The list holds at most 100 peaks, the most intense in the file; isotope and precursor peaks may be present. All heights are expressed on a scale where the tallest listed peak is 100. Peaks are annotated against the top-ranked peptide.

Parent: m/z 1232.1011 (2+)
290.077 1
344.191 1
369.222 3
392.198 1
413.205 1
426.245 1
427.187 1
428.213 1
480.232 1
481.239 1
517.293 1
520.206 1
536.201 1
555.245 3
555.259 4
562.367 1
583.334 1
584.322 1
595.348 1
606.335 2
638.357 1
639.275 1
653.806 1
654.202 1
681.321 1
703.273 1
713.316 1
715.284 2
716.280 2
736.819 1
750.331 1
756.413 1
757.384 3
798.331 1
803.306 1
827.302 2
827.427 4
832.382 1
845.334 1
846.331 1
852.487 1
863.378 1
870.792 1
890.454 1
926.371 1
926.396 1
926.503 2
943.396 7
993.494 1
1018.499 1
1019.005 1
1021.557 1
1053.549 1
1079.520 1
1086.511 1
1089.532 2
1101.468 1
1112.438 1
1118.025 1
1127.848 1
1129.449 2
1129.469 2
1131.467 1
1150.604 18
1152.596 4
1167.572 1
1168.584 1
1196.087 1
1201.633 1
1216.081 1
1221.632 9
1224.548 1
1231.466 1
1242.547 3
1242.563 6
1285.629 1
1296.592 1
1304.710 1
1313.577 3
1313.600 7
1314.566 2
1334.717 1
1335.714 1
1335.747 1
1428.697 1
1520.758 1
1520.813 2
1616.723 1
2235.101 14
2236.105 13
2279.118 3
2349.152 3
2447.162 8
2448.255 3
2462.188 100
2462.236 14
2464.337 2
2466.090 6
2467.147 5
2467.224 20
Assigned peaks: 480.23 y4 | 1053.55 y9 | 1150.60 y10 +P | 1221.63 y11 +A | 1334.72 y12 +I | 1520.81 y13 +W | 2235.10 y19 | 2349.15 y20 +N | 427.19 b4 | 555.26 b5 +Q | 715.28 b6 +C[Carbamidomethyl] | 943.40 b8 +EV | 1129.47 b9 +W | 1242.56 b10 +I | 1313.60 b11 +A | 827.30 b7-NH3 | 926.37 b8-NH3 | 1112.44 b9-NH3 | 1224.55 b10-H2O | 1335.71 y12 M+1 | 2236.11 y19 M+1
Best hit: NNPTQC[Carbamidomethyl]EVWIAPPSLYLMMAK [very strong]
Molecular formula: C110H171N27O31S3
Calculated mass: 2462.1796 Da
Matched intensity: 29%
Bonds covered: 11 of 20
From protein: Triosephosphate isomerase (tpiA, A0A3M7L7U7)
Residues: 32-52
Species: Chryseobacterium nematophagum
Stretches of unproven order: P3-T4, E7-V8, P13-L17, M18-K21

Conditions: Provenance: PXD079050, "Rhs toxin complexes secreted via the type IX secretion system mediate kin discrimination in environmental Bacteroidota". The sample is from Chryseobacterium nematophagum. Experimental condition: material: culture supernatant (secreted proteins); time: overnight culture; extract: TCA precipitation. Enzymatic digestion was performed using trypsin. Run on timsTOF HT.